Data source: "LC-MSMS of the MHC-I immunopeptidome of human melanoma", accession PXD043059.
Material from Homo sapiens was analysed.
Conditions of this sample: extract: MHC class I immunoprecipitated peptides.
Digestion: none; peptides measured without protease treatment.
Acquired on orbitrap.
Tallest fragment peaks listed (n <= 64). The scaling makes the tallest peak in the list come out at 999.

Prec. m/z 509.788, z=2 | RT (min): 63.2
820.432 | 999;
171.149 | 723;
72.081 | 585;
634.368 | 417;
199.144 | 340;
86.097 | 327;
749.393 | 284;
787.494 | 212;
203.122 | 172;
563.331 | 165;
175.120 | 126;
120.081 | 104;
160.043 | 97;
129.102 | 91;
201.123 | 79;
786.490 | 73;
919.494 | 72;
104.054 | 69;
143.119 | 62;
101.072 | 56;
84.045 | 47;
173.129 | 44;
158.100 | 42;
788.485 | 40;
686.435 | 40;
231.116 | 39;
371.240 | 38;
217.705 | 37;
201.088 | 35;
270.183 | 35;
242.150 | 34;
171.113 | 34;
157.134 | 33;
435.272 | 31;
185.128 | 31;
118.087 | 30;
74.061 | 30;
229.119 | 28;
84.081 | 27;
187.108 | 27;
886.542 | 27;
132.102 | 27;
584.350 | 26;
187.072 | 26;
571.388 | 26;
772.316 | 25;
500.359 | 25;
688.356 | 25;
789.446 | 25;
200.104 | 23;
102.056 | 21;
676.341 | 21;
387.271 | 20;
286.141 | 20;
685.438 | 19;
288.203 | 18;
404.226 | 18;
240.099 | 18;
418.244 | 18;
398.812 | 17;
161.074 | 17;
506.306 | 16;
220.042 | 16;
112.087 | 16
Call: VVADAGAFLR (prob. 0.99)
Mods: none | Calculated monoisotopic mass: 1017.5607 Da | Observed mass: 1017.561 Da | Order taken from the database: none
Fragment assignments:
- 820.432: y8
- 171.149: a2
- 72.081: V immonium
- 634.368: y6
- 199.144: b2
- 86.097: L/I immonium
- 749.393: y7
- 563.331: y5
- 175.120: y1
- 120.081: F immonium
- 919.494: y9
- 143.119: int VA-CO
- 270.183: b3
- 171.113: int VA
- 435.272: y3
- 187.072: int AD
- 200.104: int AGA
- 286.141: int VAD
- 288.203: y2
- 418.244: y3-NH3
- 506.306: y4
- 112.087: R-NH3 immonium